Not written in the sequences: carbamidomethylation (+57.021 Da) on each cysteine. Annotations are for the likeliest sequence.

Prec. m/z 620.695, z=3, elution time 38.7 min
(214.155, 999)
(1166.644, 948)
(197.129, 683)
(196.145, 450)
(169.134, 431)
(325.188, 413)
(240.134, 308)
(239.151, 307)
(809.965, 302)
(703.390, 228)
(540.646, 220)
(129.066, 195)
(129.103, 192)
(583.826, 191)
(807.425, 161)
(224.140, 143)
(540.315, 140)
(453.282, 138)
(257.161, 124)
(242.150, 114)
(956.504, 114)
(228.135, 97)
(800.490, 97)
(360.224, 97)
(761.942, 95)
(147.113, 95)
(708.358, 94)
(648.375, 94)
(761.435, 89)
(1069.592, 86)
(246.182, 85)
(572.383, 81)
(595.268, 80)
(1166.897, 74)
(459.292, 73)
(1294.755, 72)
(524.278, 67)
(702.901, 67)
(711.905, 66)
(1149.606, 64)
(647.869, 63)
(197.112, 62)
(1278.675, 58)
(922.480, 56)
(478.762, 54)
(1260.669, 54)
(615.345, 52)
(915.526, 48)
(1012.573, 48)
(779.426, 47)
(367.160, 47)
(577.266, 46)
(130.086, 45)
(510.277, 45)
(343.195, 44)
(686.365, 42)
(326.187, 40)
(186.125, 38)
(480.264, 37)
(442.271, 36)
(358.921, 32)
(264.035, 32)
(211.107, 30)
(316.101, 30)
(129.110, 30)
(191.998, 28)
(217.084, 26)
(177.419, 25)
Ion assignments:
- 147.113: y1 +K
- 246.182: y2 +V
- 360.224: y3 +N
- 459.292: y4 +V
- 572.383: y5 +L
- 800.490: y7 +EV
- 915.526: y8 +D
- 1012.573: y9 +P
- 1069.592: y10 +G
- 1166.644: y11 +P
- 583.826: y11(2+)
- 1294.755: y12 +K
- 647.869: y12(2+)
- 711.905: y13(2+) +Q
- 761.435: y14(2+) +V
- 809.965: y15(2+) +P
- 540.315: y15(3+)
- 242.150: b2 +QI
- 129.103: y1-H2O
- 130.086: y1-NH3
- 343.195: y3-NH3
- 442.271: y4-NH3
- 1149.606: y11-NH3
- 702.901: y13-H2O(2+)
- 703.390: y13-NH3(2+)
- 224.140: b2-H2O
- 214.155: a2
- 169.134: internal PV-CO
- 197.129: internal PV
- 228.135: internal VQ
- 257.161: internal QK
- 325.188: internal PVQ
- 367.160: internal PGPD
- 453.282: internal PVQK
- 540.646: y15(3+) 13C
- 648.375: y12(2+) 13C
- 761.942: y14(2+) 13C
Peptide call: QIPVQKPGPDEVLVNVK, good
Modifications: none; Molecular formula: C84H142N22O25; Monoisotopic mass: 1859.0516 Da; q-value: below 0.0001; Protein: alcohol dehydrogenase (FUG_LOCUS474722, A0A2H3HJW1); Species: Gibberella zeae; Residues the ladder does not order: Q1-I2, E11-V12

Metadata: This sample is of Fusarium graminearum origin. Recorded for this sample: extract: stress granule-enriched fraction. The digest was prepared with trypsin. Measurements were performed with Q Exactive as the instrument.